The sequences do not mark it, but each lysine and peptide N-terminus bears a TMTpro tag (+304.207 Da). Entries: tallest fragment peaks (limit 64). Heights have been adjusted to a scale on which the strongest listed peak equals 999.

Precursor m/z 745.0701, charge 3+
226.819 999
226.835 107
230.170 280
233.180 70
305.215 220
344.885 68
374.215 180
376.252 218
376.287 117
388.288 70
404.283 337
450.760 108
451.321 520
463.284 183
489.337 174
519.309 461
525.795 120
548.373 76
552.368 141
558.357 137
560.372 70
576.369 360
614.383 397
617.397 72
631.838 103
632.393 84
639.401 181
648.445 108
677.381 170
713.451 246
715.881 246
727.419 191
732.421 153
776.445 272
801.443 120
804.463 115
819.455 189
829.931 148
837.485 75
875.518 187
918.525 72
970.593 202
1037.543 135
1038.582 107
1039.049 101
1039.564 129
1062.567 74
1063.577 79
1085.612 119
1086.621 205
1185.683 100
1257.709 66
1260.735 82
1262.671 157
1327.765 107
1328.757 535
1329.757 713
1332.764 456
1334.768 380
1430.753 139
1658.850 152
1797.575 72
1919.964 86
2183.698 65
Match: AIAGDSVSGLGTGGM(ox)STK (99%)
Modifications: oxidation on M15
Formula: C81[13C]14H163N21[15N]4O33S
Error: -1.4 ppm
Bonds covered: 10 of 17
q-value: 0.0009
Peak identities: 451.321 y1; 552.368 y2; 639.401 y3; 376.252 b1; 489.337 b2; 560.372 b3; 617.397 b4; 732.421 b5; 819.455 b6; 918.525 b7; 801.443 b6-H2O; 305.215 cleaved tag

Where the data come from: Protein digestion was performed with trypsin. Measurements were performed with Orbitrap Fusion Lumos as the instrument.